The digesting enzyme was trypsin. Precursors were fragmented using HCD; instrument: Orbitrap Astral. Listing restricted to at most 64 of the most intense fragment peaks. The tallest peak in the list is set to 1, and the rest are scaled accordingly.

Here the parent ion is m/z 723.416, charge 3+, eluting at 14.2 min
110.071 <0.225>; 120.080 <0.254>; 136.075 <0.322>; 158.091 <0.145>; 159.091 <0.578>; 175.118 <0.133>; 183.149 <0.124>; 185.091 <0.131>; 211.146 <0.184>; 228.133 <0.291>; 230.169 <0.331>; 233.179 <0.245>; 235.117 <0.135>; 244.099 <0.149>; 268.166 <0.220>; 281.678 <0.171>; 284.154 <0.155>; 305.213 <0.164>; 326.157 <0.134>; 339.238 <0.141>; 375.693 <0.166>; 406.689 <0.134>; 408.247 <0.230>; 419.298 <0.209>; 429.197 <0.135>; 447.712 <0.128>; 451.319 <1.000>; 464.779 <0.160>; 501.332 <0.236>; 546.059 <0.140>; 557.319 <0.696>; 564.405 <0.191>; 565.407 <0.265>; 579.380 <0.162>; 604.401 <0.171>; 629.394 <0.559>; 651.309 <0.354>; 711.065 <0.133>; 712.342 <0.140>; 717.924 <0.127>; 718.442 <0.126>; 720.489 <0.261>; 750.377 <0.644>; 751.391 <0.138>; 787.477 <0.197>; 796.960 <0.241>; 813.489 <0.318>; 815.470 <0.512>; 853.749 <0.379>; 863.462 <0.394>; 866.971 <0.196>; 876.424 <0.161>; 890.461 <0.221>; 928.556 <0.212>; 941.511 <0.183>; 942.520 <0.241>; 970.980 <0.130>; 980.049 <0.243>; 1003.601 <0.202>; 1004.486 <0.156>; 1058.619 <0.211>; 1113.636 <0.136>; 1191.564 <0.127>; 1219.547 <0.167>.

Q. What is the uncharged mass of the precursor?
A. The value is 2167.226 Da, the product of (m/z − 1.00728) and 3.

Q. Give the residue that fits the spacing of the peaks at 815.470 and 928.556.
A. Gap 113.086: leucine or isoleucine (L/I), residue mass 113.084.

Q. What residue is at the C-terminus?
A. Lysine, K.

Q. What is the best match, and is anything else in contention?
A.
* [TMTpro]-PVAGWINALEAYQK[TMTpro] [99%]

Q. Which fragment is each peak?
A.
  136.075 imm. Y
  159.091 imm. W
  228.133 internal-VAG
  281.678 y2-NH3++
  305.213 cleaved tag
  451.319 y1
  501.332 b2
  579.380 y2
  629.394 b4
  787.477 a5
  815.470 b5
  928.556 b6
  942.520 y5
  1113.636 b8

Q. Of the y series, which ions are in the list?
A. y1, y2 and y5.

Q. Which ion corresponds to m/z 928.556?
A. m/z 928.556 corresponds to b6, i.e. the first 6 residues (PVAGWI), charge 1+.

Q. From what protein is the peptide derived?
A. Cytosolic non-specific dipeptidase (CNDP2, Q96KP4), residues 136 to 149.

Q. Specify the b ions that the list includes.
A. b2, b4, b5, b6 and b8.